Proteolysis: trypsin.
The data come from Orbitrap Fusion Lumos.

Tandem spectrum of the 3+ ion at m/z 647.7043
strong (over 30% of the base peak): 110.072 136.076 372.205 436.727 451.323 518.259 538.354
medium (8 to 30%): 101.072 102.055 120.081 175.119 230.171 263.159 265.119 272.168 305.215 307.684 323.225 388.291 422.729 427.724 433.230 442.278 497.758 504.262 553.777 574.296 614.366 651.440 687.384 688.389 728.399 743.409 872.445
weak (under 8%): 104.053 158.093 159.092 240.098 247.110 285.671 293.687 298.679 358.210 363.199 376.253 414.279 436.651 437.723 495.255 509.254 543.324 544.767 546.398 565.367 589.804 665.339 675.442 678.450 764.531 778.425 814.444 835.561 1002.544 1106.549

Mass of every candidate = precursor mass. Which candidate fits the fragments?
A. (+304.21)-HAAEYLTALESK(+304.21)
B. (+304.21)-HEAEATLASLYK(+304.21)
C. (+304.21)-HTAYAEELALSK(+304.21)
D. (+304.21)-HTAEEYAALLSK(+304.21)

D.

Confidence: 99%
Fragment ions:
102.06,Imm-E
110.07,Imm-H
136.08,Imm-Y
263.16,b2-18^2
272.17,b2^2
298.68,b3-18^2
305.22,cleaved tag
307.68,b3^2
363.20,b4-18^2
372.21,b4^2
414.28,a1
427.72,b5-18^2
436.73,b5^2
442.28,b1
451.32,y1
509.25,b6-18^2
518.26,b6^2
538.35,y2
543.32,b2
544.77,b7-18^2
553.78,b7^2
614.37,b3
651.44,y3
743.41,b4
764.53,y4
835.56,y5
872.45,b5
1106.55,b7